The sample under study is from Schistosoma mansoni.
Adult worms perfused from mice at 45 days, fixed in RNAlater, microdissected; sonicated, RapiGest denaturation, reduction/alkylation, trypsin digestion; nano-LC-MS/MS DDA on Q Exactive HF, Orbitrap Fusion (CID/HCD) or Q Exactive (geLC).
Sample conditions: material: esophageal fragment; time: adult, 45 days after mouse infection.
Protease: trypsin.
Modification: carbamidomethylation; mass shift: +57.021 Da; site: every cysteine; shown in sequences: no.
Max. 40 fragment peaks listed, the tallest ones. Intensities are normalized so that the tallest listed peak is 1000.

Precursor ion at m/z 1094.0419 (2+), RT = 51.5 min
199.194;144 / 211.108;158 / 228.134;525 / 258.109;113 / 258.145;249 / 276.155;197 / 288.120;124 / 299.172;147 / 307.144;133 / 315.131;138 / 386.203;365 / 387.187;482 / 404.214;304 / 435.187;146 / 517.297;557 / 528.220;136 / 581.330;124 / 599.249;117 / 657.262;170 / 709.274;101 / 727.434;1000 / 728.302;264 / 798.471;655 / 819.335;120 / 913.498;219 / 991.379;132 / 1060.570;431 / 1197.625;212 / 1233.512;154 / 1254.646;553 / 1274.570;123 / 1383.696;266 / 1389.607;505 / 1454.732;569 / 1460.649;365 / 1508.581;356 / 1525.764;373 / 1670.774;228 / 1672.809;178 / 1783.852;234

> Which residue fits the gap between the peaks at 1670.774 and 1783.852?
The two peaks differ by 113.078; this matches leucine or isoleucine (L/I), residue mass 113.084.

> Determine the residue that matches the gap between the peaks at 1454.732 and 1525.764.
The residue mass of alanine (A) is 71.037, which matches the gap of 71.032.

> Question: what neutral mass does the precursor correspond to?
2186.069 Da; that is (m/z − 1.00728) times 2.

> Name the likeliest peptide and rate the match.
VQADTFAAEGHFDAPIIQEK
ID confidence: very strong
Other contenders: n/a

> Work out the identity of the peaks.
- 276.155: y(2) +EK
- 404.214: y(3) +Q
- 517.297: y(4) +I
- 727.434: y(6) +PI
- 798.471: y(7) +A
- 913.498: y(8) +D
- 1060.570: y(9) +F
- 1197.625: y(10) +H
- 1254.646: y(11) +G
- 1383.696: y(12) +E
- 1454.732: y(13) +A
- 1525.764: y(14) +A
- 228.134: b(2) +VQ
- 299.172: b(3) +A
- 1274.570: b(12)
- 1389.607: b(13) +D
- 1460.649: b(14) +A
- 1670.774: b(16) +PI
- 1783.852: b(17) +I
- 258.145: y(2)-H2O
- 386.203: y(3)-H2O
- 387.187: y(3)-NH3
- 211.108: b(2)-NH3
- 258.109: internal-QE
- 288.120: internal-ADT
- 315.131: internal-QAD
- 435.187: internal-ADTF
- 581.330: internal-PIIQE